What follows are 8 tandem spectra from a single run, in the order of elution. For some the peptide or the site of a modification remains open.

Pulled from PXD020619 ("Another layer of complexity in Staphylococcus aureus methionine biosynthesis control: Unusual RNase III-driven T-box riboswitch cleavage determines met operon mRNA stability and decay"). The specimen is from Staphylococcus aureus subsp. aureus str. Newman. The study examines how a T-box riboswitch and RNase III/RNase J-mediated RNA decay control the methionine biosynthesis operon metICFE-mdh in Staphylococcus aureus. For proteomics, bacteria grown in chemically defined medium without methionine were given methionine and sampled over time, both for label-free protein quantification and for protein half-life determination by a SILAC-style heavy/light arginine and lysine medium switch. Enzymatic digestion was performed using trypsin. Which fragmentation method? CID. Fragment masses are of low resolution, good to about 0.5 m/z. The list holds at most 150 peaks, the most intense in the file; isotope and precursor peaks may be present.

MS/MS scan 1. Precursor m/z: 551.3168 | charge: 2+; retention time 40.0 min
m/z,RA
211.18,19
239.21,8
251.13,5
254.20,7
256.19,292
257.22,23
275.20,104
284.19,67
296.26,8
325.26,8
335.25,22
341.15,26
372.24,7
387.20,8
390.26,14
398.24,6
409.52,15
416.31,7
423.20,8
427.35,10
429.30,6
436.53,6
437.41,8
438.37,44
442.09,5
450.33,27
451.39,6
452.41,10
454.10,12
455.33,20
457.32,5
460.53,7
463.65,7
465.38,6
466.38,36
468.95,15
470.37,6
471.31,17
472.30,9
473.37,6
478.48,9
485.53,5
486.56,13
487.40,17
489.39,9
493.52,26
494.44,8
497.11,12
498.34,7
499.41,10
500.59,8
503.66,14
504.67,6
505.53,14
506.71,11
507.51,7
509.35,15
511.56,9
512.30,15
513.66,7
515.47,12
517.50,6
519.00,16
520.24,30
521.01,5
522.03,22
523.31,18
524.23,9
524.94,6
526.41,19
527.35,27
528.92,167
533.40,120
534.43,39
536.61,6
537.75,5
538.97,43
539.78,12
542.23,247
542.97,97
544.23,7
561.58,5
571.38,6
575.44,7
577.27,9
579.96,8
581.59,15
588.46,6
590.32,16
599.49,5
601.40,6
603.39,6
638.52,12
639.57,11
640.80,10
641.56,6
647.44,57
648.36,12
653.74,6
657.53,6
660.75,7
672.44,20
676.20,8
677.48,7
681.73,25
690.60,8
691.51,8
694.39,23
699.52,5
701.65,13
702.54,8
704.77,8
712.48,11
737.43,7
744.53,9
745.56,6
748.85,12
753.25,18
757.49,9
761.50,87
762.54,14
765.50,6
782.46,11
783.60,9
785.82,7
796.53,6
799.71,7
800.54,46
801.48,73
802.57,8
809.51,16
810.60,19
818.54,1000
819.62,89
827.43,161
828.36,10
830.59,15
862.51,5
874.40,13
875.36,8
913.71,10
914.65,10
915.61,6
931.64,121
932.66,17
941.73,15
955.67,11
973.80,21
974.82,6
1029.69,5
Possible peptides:
1. (cam)-ILGNGSLDKK: 80%
Peak assignments: 818.54: y8, 256.19: a2, 542.23: p-H2O++, 827.43: b8, 931.64: y9, 275.20: y2, 819.62: y8 iso1, 761.50: y7, 801.48: y8-NH3, 284.19: b2, 647.44: y6, 800.54: y8-H2O, 438.37: b4-NH3, 466.38: y9++, 341.15: b3, 694.39: b7-H2O, 455.33: b4, 932.66: y9 iso1, 762.54: y7 iso1, 648.36: y6 iso1, 828.36: b8 iso1, 802.57: y8-NH3 iso1

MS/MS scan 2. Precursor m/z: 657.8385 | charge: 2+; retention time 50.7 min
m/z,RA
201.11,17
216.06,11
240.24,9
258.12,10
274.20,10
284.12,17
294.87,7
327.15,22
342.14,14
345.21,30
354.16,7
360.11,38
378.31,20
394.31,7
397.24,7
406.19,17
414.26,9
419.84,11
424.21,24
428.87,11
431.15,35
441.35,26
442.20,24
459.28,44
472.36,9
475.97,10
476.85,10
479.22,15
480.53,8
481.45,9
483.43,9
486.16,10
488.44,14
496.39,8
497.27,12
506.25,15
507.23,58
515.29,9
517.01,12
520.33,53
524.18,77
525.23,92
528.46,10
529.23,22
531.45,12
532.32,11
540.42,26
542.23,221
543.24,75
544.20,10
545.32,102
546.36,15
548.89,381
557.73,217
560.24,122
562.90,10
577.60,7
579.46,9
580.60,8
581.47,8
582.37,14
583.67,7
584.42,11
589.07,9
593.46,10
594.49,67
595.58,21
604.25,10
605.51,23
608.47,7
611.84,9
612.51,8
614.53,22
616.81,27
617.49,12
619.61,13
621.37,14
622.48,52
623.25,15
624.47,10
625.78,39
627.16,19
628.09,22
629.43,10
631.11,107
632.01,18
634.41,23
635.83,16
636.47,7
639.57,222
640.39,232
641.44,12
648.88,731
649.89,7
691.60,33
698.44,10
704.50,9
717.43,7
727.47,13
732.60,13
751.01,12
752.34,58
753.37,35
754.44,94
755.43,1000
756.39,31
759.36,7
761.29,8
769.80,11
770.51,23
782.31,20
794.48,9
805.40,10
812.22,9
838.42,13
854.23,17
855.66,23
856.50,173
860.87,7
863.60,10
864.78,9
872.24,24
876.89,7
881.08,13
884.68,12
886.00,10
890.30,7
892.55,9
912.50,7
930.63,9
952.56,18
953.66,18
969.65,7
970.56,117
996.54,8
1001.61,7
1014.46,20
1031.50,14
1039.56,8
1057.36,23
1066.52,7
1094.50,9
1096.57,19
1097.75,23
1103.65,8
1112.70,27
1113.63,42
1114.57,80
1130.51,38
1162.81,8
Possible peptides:
1. SLGSNTPINM(ox)VR(+10): 99%
Taxon: Staphylococcus aureus
Peak assignments: 755.43: y6, 648.88: p-H2O++, 548.89: y10-H2O++, 640.39: y5-H2O or b7-NH3, 542.23: b6-H2O, 557.73: y10++, 856.50: y7, 560.24: b6, 970.56: y8, 545.32: y4, 1114.57: y10, 752.34: b8-H2O, 459.28: b5, 1113.63: b11-NH3, 1130.51: b11, 756.39: y6 iso1, 345.21: b4, 1112.70: b11-H2O, 441.35: b5-H2O, 770.51: b8, 327.15: b4-H2O, 614.53: y11++, 378.31: y6++, 546.36: y4 iso1

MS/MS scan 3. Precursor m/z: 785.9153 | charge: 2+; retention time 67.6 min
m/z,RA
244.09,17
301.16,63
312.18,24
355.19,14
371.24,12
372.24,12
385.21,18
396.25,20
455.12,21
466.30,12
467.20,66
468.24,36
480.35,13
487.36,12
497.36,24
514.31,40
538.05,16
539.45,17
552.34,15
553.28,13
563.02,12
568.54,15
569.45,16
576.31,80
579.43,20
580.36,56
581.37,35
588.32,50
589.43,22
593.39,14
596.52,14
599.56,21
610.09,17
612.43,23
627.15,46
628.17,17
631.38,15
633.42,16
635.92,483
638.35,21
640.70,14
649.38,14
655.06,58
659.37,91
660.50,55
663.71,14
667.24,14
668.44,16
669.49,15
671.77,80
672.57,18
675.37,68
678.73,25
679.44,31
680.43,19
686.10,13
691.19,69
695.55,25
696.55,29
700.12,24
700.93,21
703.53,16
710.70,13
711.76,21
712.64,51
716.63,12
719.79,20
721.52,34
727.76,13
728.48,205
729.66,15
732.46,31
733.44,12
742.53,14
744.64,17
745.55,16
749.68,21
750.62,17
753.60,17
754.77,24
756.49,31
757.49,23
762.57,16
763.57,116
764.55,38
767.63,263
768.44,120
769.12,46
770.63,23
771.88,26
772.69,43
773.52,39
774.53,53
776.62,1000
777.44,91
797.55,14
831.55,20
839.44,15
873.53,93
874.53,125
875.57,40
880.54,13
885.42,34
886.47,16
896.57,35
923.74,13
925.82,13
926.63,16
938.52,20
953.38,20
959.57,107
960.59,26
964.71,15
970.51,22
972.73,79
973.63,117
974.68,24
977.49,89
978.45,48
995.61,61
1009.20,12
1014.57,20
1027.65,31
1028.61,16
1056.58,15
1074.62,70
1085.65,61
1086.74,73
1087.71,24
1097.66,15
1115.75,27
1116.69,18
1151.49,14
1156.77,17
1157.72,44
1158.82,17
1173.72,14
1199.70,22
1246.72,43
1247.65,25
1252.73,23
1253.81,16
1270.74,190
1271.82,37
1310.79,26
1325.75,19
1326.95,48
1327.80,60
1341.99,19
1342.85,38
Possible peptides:
1. DGQPVDK(cam)VVGFQPK: 75%
Peak assignments: 776.62: p-H2O++, 635.92: y11++, 728.48: y13++, 1270.74: y11, 959.57: y8, 977.49: b9-H2O, 576.31: y5, 1074.62: y9, 675.37: y6, 301.16: b3, 995.61: b9, 1327.80: b12, 774.53: y7, 1271.82: y11 iso1, 896.57: b8, 756.49: y7-H2O, 960.59: y8 iso1, 497.36: b5, 612.43: b6, 1252.73: y11-H2O, 1199.70: b11, 1253.81: y11-H2O iso1

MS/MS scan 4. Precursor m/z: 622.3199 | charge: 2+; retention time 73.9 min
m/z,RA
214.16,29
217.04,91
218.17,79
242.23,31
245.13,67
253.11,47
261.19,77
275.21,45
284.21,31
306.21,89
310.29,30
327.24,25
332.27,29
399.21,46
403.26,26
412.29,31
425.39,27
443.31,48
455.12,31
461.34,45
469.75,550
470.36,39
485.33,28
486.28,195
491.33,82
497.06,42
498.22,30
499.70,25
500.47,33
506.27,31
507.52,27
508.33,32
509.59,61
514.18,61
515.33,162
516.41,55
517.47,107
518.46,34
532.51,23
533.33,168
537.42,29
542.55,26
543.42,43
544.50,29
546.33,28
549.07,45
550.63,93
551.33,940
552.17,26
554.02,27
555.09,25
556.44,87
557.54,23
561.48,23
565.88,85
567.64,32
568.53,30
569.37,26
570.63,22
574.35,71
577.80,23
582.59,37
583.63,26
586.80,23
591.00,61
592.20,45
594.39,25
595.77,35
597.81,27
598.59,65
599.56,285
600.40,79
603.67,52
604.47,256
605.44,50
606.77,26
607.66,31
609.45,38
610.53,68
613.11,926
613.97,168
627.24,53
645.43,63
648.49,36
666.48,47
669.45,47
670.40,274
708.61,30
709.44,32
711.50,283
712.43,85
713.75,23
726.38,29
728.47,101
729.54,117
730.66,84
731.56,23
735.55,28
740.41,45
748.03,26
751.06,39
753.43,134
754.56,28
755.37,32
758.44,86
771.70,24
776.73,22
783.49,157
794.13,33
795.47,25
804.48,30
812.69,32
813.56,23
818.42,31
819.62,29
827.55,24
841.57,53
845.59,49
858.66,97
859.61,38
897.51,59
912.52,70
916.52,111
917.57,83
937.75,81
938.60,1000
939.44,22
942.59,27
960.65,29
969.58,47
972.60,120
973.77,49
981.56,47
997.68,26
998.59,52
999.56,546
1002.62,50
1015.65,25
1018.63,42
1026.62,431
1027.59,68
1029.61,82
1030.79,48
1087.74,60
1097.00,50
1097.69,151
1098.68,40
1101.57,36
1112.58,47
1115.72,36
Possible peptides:
1. MLSEIAISDEK(+8): 99%
Taxon: Staphylococcus aureus
Peak assignments: 613.11: p-H2O++, 999.56: y9, 670.40: y6, 486.28: y4, 783.49: y7, 217.04: a2, 758.44: b7, 491.33: y9-H2O++, 574.35: b5, 912.52: y8, 245.13: b2, 645.43: b6, 443.31: b4-H2O, 981.56: y9-H2O, 399.21: y3, 461.34: b4, 740.41: b7-H2O, 284.21: y2, 332.27: b3

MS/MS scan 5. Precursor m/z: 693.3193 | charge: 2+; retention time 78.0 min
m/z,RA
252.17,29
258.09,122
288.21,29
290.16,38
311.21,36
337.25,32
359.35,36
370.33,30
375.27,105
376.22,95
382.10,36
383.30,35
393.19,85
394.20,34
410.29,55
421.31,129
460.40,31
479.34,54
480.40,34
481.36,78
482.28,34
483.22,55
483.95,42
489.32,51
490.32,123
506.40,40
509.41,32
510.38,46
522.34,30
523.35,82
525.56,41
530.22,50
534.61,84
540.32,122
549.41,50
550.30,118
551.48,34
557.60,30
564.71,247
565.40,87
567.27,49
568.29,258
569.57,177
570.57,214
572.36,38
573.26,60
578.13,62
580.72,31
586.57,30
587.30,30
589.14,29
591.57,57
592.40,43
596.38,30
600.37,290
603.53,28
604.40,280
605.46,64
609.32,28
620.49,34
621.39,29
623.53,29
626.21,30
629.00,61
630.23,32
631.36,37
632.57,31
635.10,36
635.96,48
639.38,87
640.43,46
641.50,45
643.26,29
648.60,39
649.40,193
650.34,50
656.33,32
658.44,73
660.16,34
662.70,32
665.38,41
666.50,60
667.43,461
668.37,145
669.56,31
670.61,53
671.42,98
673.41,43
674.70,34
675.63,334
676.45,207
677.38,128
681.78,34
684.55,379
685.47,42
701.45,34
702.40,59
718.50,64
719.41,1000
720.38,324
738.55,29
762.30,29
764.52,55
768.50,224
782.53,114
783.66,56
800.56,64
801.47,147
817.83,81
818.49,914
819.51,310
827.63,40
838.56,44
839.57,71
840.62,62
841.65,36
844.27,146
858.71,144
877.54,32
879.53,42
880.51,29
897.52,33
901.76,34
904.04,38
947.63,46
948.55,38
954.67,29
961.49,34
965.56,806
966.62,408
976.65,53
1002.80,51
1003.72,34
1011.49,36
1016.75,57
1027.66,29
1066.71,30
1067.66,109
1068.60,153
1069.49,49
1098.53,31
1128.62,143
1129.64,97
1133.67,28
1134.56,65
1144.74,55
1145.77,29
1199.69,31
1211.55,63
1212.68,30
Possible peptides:
1. GEAYFVDNN(deam)SLR: 70%
2. GEAYFVDN(deam)NSLR: 25%
The doubt is over which residue is modified.
Peak assignments (first sequence): 719.41: y6, 818.49: y7, 965.56: y8, 667.43: b6, 966.62: y8 iso1, 684.55: p-H2O++, 720.38: y6 iso1, 819.51: y7 iso1, 600.37: y10++, 604.40: y5, 568.29: b5, 649.40: b6-H2O, 801.47: y7-NH3, 668.37: b6 iso1, 1128.62: y9, 421.31: b4, 490.32: y4, 258.09: b3, 540.32: a5, 550.30: b5-H2O, 782.53: b7, 375.27: y3, 1129.64: y9 iso1, 639.38: a6, 393.19: a4, 605.46: y5 iso1, 1211.55: b11, 702.40: y6-NH3, 783.66: b7 iso1, 650.34: b6-H2O iso1, 1011.49: b9, 551.48: b5-H2O iso1, 1199.69: y10, 1098.53: b10, 1212.68: b11 iso1, 288.21: y2

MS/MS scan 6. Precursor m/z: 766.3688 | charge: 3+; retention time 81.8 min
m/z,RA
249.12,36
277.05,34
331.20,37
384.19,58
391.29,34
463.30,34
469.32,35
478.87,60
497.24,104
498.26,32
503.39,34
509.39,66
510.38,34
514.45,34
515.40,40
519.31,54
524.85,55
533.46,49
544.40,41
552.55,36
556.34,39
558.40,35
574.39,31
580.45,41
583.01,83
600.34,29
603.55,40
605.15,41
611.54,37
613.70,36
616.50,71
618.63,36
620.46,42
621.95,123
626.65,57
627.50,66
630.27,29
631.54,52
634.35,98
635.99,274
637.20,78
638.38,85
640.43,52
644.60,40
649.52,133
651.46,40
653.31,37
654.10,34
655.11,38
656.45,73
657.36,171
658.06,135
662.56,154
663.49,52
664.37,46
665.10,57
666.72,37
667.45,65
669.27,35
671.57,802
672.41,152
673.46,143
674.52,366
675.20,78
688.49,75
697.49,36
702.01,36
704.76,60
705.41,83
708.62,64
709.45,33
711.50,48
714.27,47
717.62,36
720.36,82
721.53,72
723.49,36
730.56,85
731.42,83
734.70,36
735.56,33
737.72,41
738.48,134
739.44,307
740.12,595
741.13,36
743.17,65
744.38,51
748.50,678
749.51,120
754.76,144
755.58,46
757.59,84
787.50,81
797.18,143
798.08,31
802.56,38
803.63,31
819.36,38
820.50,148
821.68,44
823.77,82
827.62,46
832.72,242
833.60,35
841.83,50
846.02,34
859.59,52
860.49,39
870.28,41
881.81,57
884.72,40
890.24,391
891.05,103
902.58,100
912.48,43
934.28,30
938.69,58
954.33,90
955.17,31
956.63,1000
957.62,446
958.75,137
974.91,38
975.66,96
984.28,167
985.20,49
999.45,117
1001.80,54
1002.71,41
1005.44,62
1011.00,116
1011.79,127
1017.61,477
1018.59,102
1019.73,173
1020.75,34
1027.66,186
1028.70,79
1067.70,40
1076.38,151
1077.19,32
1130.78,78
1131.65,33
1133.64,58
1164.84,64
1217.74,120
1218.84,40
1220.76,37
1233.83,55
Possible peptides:
1. FENKDAN(deam)GQQHAPGWGLDALK: 98%
Taxon: Staphylococcus aureus
Peak assignments: 956.63: y9, 671.57: b12++, 748.50: b14++, 957.62: y9 iso1, 890.24: y17++, 674.52: y19+++, 739.44: y14++, 635.99: b11++, 832.72: y16++ or b15-H2O++, 1027.66: y10, 1019.73: b19++, 984.28: b18++, 662.56: b12-H2O++, 1076.38: b20++, 820.50: b7, 797.18: y15++, 634.35: b5, 954.33: y18++, 583.01: y11++, 705.41: b6, 1028.70: y10 iso1, 1005.44: b9, 1133.64: b10, 519.31: b4, 821.68: b7 iso1, 391.29: b3

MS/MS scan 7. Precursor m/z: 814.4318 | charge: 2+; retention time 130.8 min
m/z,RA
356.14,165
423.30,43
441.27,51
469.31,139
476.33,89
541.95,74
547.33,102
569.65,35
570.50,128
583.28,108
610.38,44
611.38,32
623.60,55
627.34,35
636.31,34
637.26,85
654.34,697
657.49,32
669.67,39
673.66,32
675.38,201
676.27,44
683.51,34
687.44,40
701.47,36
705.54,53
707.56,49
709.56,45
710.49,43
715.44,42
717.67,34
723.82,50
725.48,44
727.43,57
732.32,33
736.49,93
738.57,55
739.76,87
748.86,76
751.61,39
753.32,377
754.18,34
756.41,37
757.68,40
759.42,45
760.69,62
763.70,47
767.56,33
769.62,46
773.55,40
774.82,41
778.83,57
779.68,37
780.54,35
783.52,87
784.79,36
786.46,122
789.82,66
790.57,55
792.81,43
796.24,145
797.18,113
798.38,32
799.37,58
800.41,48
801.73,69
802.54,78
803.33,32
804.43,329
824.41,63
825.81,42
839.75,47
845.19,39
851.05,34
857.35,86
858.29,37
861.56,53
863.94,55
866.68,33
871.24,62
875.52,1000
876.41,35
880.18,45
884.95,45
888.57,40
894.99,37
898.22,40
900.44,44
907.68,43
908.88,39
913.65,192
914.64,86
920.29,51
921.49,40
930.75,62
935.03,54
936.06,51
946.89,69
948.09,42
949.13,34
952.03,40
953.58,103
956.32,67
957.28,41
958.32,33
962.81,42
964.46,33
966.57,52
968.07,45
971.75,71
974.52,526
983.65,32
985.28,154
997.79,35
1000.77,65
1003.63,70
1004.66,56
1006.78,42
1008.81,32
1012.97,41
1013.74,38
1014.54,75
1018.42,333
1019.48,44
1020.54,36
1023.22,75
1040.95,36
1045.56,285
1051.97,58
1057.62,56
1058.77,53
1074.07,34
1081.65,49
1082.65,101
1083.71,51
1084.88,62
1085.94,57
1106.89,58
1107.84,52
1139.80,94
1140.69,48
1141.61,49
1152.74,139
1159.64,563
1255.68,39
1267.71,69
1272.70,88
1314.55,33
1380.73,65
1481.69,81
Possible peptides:
1. (+26)-TDLINAVAEQADLTK: 90%
Taxon: Staphylococcus aureus
Peak assignments: 875.52: y8, 654.34: b6, 1159.64: y11, 974.52: y9, 753.32: b7, 804.43: y7, 1045.56: y10, 675.38: y6, 356.14: b3, 1152.74: b11, 469.31: b4, 786.46: y7-H2O, 583.28: b5, 953.58: b9, 547.33: y5, 736.49: b7-NH3, 476.33: y4, 1272.70: y12, 637.26: b6-NH3, 1481.69: b14, 1267.71: b12, 1380.73: b13, 824.41: b8, 441.27: a4, 1141.61: y11-H2O, 1081.65: b10, 676.27: y6 iso1, 1255.68: y12-NH3, 876.41: y8 iso1, 636.31: b6-H2O, 754.18: b7 iso1

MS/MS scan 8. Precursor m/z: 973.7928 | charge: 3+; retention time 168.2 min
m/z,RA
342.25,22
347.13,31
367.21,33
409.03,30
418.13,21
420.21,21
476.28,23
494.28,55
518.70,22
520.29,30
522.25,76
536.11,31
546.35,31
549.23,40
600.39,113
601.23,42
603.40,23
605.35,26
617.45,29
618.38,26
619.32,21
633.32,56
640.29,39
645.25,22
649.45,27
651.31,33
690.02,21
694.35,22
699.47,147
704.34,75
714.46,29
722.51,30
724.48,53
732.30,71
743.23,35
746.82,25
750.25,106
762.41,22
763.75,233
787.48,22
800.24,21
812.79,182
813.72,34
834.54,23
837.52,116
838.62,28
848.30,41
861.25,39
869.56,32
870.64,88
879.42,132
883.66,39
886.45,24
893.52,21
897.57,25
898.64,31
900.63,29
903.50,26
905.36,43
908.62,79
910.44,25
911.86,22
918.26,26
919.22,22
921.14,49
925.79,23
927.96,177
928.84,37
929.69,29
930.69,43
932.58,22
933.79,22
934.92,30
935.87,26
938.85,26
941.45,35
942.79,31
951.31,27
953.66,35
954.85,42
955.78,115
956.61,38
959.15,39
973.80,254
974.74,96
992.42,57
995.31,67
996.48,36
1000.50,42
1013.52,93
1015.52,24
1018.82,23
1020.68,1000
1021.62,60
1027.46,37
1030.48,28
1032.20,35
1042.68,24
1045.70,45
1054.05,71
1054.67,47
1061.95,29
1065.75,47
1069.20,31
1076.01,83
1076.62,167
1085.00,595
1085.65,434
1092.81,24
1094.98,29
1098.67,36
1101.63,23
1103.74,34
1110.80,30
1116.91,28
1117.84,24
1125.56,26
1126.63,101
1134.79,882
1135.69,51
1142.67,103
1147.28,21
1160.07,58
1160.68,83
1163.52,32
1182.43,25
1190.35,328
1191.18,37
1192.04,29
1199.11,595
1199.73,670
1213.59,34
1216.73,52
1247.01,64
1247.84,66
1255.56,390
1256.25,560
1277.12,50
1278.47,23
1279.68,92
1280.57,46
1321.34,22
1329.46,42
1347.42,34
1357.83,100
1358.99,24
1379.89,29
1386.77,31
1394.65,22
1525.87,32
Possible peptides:
1. GFGFIEVEGEN(deam)DVFVHFSAINQDGYK: 45%
2. GFGFIEVEGENDVFVHFSAINQDGYK at M+1: 40%
The 1 Da shift has two readings: isotope or deamidation.
Taxon: Staphylococcus aureus
Peak assignments (first sequence): 1020.68: y18++, 1134.79: y20++, 1199.73: y21++, 1256.25: y22++, 1085.65: y19++, 763.75: y13++, 812.79: y14++, 927.96: y16++, 1076.62: y19-H2O++, 879.42: b8, 837.52: y7, 750.25: b7, 1142.67: y10, 1279.68: y11, 870.64: y15++, 522.25: b5, 1280.57: y11 iso1, 367.21: y3, 651.31: b6, 1525.87: y13, 838.62: y7 iso1, 1394.65: b13